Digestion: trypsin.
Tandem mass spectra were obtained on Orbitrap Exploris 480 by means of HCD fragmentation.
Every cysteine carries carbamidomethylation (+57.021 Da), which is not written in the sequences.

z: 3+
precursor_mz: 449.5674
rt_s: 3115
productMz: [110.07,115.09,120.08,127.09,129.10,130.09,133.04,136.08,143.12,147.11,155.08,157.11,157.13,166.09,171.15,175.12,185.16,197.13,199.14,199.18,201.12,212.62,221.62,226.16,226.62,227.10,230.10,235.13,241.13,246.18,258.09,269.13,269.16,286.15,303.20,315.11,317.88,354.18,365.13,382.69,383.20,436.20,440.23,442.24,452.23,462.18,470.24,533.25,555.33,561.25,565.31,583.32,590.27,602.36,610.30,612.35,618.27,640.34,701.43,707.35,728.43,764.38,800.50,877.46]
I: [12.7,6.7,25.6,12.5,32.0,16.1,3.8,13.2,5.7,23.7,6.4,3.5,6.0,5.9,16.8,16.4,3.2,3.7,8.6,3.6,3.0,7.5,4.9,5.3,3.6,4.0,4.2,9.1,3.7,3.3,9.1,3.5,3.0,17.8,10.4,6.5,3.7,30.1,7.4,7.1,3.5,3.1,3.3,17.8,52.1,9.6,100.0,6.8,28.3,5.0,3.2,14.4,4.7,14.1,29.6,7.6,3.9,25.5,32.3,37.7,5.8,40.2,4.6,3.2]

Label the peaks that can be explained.
120.08,immonium F
127.09,int GP-CO
129.10,y1-H2O
130.09,y1-NH3
133.04,immonium C(cam)
147.11,y1
155.08,int GP
201.12,int SL
226.62,b4-H2O++
227.10,int EP
230.10,int PC-CO
246.18,y2
258.09,int PC
269.13,b2-NH3
286.15,b2
303.20,y3
315.11,int GPC
354.18,y6++
365.13,int CFG
382.69,y7++
383.20,b3
442.24,a4
452.23,b4-H2O
462.18,int GPCF
470.24,b4
555.33,a5
561.25,int PCFGV
565.31,b5-H2O
583.32,b5
610.30,y5
612.35,a6
640.34,b6
707.35,y6
764.38,y7
877.46,y8

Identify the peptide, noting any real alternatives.
REPSLGPCFGVK (firm, 99%)